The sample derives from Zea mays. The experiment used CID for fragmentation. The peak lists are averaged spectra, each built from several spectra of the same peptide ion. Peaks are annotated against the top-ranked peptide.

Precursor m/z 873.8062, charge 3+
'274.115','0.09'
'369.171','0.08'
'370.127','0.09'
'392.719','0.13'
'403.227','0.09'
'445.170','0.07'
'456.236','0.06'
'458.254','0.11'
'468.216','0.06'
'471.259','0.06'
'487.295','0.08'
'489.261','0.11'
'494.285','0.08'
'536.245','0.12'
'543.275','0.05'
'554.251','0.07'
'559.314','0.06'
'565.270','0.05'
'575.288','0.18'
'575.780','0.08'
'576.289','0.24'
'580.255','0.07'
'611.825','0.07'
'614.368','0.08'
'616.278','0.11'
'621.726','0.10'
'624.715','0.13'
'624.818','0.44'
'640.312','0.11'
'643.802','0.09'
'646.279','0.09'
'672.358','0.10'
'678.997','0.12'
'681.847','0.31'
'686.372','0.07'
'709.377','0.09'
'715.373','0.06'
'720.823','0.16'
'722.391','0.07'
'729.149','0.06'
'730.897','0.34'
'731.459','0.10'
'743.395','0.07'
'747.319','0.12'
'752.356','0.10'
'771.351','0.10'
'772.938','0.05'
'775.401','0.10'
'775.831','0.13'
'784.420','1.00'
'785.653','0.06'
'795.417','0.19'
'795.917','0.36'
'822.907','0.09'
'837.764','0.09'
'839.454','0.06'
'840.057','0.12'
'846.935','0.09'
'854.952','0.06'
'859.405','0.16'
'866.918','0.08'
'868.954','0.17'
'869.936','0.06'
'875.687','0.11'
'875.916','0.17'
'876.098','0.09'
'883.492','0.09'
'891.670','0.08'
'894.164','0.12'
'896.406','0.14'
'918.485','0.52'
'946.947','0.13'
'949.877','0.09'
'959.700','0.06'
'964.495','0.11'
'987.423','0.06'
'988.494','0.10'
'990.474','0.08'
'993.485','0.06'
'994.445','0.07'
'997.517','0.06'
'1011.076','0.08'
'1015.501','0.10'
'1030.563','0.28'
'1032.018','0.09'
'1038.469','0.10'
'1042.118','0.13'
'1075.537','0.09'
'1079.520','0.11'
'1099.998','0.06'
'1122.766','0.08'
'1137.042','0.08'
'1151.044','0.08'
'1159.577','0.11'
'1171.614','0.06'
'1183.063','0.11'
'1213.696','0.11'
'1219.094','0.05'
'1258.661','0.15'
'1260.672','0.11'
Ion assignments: 559.314 y5, 784.420 y8, 392.719 y8^2, 883.492 y9, 1030.563 y10, 1159.577 y11, 1258.661 y12, 686.372 y13^2, 709.377 b6, 575.288 b11^2, 624.818 b12^2, 730.897 b14^2, 795.417 b15^2, 868.954 b16^2, 918.485 b17^2, 990.474 b9-NH3, 672.358 b13-H2O^2, 722.391 b14-NH3^2, 489.261 IVEF internal, 575.780 b11^2+i, 795.917 b15^2+i
ID: KPAQHFSNPAAVIVEFVPGATVPSR (0.90)
Molecular formula: C120H187N33O33; Calculated monoisotopic mass: 2618.3969 Da